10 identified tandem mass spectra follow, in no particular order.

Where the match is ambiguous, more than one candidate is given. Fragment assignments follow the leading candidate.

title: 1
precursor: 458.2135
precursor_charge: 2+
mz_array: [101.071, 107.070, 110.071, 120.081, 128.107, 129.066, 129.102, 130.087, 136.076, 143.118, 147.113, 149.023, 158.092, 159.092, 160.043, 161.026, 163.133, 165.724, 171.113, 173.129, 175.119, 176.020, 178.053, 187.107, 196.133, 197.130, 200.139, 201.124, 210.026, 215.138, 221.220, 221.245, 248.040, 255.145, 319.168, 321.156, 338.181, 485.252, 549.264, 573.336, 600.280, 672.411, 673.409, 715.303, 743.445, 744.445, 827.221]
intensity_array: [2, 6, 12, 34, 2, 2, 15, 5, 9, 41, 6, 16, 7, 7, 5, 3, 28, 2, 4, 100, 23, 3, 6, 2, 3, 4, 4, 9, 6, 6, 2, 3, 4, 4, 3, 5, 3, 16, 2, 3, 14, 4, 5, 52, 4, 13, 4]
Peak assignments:
y1 +R 175.12
y2 +Y 338.18
y3 +F 485.25
y4 +D 600.28
y5 +D 715.30
b2 +SL 201.12
y1-NH3 158.09
y2-NH3 321.16
a2 173.13
imm(F) 120.08
imm(Y) 136.08
Ranked matches:
- SLDDFYR, probability 99%
Chemical formula: C41H58N10O14; Precursor mass error: -1.0 ppm; Order taken from the database: S1-L2

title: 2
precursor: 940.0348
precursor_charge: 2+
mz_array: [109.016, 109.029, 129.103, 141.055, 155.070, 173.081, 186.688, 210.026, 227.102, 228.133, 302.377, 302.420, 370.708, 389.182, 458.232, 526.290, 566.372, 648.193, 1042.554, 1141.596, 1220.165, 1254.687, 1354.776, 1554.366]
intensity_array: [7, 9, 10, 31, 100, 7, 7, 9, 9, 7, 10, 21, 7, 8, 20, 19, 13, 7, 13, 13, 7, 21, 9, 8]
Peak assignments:
y4 458.23
y10 1042.55
y11 +V 1141.60
y12 +I 1254.69
b3 +AVG 228.13
b7 526.29
Ranked matches:
- AVGGAGLVIVEATAVLPEGR, probability 90%
Chemical formula: C83H143N23O26; Precursor mass error: -1.3 ppm; Order taken from the database: A1-G3, G4-L7, E11-L16, P17-R20

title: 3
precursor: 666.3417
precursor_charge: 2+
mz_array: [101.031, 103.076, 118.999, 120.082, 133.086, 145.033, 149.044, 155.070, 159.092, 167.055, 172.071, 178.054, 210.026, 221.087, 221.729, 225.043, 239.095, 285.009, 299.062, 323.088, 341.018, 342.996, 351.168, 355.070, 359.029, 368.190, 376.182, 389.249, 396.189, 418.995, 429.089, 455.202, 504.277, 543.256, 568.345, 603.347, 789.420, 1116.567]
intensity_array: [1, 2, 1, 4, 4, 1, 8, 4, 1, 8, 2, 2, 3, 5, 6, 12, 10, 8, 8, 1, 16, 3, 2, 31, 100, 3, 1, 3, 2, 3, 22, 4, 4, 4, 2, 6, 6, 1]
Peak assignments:
y3 +LTR 389.25
y4 +D 504.28
y5 +V 603.35
y6 +W 789.42
b4 396.19
b5 +F 543.26
a4 368.19
imm(F) 120.08
imm(W) 159.09
Ranked matches:
- [-17.0265]-QLGNFWVDLTR, probability 90%
Chemical formula: C62H90N16O17; Precursor mass error: +1.4 ppm; Order taken from the database: Q1-N4, L9-R11

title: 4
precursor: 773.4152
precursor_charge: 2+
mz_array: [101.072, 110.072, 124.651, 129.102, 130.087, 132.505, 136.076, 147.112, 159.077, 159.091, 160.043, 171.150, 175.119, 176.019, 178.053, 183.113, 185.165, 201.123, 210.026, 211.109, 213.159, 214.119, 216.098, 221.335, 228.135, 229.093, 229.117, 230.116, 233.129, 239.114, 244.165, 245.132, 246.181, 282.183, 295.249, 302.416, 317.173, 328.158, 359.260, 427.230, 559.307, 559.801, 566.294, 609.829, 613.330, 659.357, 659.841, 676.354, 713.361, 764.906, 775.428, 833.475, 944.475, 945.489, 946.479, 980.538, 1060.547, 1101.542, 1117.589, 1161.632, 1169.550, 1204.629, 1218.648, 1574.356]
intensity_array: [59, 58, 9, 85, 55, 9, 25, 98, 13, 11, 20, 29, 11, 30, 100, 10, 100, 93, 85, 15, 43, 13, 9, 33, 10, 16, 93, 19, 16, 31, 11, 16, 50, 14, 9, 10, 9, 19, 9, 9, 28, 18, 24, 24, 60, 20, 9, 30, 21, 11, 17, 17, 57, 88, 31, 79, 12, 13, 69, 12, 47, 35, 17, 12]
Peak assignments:
y1 +K 147.11
y2 +V 246.18
y3 +L 359.26
y8 833.48
y9 +F 980.54
y10 +H 1117.59
y10++ 559.31
y11 +T 1218.65
y11++ 609.83
y12++ +V 659.36
b2 +EV 229.12
b5 +VTH 566.29
b6 +F 713.36
y1-H2O 129.10
y1-NH3 130.09
b2-H2O 211.11
b11-H2O 1169.55
a2 201.12
precursor-NH3++ 764.91
imm(H) 110.07
Ranked matches:
- EVVTHFNTTASLVK, probability 99%
Chemical formula: C69H112N18O22; Precursor mass error: -2.6 ppm; Order taken from the database: E1-V2, N7-S11

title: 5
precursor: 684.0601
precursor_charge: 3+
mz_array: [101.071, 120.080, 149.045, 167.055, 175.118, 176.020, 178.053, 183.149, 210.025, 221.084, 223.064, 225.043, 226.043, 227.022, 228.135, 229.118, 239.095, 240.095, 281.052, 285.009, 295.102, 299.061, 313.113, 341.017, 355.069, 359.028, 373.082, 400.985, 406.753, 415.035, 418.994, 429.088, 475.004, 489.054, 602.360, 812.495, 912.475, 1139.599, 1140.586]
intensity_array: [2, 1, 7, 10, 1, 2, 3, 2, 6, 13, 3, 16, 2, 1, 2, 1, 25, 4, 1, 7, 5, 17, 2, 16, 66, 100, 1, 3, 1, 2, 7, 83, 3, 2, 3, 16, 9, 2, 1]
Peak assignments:
y1 +R 175.12
y6 602.36
y8 +PL 812.50
y8++ 406.75
b8 912.48
b10 +VQ 1139.60
imm(Q) 101.07
Ranked matches:
- ALREDVLDVQVPLGATVVR, probability 90%
Chemical formula: C90H156N26O28; Precursor mass error: +0.1 ppm; Order taken from the database: A1-D8, V9-Q10, P12-L13, G14-V18

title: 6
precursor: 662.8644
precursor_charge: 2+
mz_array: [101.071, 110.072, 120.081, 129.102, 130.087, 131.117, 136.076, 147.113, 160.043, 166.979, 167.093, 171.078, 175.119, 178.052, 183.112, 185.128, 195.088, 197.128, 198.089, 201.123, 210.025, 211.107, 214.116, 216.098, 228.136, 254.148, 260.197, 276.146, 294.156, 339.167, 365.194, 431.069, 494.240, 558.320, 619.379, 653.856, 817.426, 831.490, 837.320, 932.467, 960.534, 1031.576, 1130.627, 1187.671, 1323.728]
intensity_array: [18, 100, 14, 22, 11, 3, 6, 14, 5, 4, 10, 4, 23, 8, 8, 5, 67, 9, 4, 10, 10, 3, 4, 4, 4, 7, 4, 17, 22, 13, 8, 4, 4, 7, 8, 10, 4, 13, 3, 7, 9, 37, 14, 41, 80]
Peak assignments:
y1 +R 175.12
y7 831.49
y8 +E 960.53
y9 +A 1031.58
y10 +V 1130.63
y11 +G 1187.67
b2 +HG 195.09
b3 +V 294.16
b4 +A 365.19
b5 +E 494.24
b3-H2O 276.15
a2 167.09
precursor-H2O++ 653.86
int. GVA 228.14
imm(H) 110.07
Ranked matches:
- HGVAESEITIIR, probability 99%
Chemical formula: C57H97N17O19; Precursor mass error: -0.3 ppm; Order taken from the database: S6-I11

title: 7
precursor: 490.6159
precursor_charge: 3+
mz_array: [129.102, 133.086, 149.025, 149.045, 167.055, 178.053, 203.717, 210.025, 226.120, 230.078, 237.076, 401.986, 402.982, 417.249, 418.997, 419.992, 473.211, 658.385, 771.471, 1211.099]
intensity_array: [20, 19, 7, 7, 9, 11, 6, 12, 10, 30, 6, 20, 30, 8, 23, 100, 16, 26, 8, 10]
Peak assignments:
y3 +LER 417.25
y6 +GAL 658.39
y7 +L 771.47
b2 +DN 230.08
Ranked matches:
- DNLLDKLGALLER, probability 90%
Chemical formula: C64H112N18O21; Precursor mass error: +0.6 ppm; Order taken from the database: D1-N2, L3-K6, G8-L10, L11-R13

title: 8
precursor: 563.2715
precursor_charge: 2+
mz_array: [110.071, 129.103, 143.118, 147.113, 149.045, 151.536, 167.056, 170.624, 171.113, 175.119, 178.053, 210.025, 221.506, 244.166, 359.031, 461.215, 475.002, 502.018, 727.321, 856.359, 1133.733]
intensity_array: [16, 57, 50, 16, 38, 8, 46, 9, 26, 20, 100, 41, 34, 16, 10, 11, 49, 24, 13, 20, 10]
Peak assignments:
y1 +K 147.11
y2 +P 244.17
y4 +GC[+57.0215] 461.22
y6 +EH 727.32
y7 +E 856.36
b2 +GL 171.11
y1-H2O 129.10
a2 143.12
imm(H) 110.07
Ranked matches:
- GLVEEHGC[+57.0215]PK, probability 99%
Chemical formula: C47H76N14O16S; Precursor mass error: +0.0 ppm; Order taken from the database: G1-L2, E5-H6, G7-C8

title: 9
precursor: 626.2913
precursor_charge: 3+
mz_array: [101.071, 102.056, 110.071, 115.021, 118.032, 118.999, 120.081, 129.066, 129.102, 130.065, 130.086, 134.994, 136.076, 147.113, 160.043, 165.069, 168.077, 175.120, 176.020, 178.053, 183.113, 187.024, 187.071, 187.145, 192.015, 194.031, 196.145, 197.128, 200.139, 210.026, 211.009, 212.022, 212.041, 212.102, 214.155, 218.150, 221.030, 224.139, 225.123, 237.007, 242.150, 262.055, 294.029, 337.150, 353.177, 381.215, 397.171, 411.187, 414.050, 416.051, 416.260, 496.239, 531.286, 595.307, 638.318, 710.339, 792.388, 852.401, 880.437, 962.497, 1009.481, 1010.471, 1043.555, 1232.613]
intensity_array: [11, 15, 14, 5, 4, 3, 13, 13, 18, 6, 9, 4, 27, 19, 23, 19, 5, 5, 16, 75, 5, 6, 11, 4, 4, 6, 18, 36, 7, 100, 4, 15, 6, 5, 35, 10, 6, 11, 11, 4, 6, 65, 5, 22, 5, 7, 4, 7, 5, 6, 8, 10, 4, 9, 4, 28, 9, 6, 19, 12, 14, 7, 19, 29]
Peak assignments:
y1 +R 175.12
y4 +ALG 416.26
y5 +D 531.29
y7 +NF 792.39
y9 +GI 962.50
b2-CH4SO 212.10
imm(Q) 101.07
imm(E) 102.06
imm(H) 110.07
imm(F) 120.08
Ranked matches:
- M[+15.9949]QNETASHGINFDALGR, probability 90%
Chemical formula: C77H121N25O28S; Precursor mass error: -0.7 ppm; Order taken from the database: M1-H8, G9-I10, N11-F12, A14-G16

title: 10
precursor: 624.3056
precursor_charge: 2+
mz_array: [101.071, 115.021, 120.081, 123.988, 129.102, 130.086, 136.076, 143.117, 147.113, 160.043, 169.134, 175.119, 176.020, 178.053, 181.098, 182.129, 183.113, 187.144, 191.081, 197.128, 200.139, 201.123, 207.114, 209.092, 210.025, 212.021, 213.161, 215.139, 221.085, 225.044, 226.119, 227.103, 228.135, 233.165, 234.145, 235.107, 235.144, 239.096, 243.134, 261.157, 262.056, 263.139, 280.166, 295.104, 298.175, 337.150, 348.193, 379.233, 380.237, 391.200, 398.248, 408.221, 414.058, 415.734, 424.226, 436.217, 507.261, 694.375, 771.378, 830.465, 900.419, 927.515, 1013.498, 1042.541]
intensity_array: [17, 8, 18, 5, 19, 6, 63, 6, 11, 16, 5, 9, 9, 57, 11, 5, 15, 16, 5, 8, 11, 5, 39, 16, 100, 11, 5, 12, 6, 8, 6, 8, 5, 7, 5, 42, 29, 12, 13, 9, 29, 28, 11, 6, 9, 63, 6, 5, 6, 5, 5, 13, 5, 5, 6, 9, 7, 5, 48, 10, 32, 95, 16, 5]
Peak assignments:
y1 +R 175.12
y7 771.38
y8 +E 900.42
y9 +L 1013.50
y9++ 507.26
b2 +AY 235.11
b3 +L 348.19
a2 207.11
imm(F) 120.08
imm(Y) 136.08
Ranked matches:
- AYLEFGGTAYR, probability 90%
Chemical formula: C58H82N14O17; Precursor mass error: -1.3 ppm; Order taken from the database: A1-Y2, F5-Y10

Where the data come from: The enzyme used for digestion was trypsin. Data acquired on Orbitrap Fusion. Where isotope peaks gave a fragment's charge, it was converted to its singly charged m/z.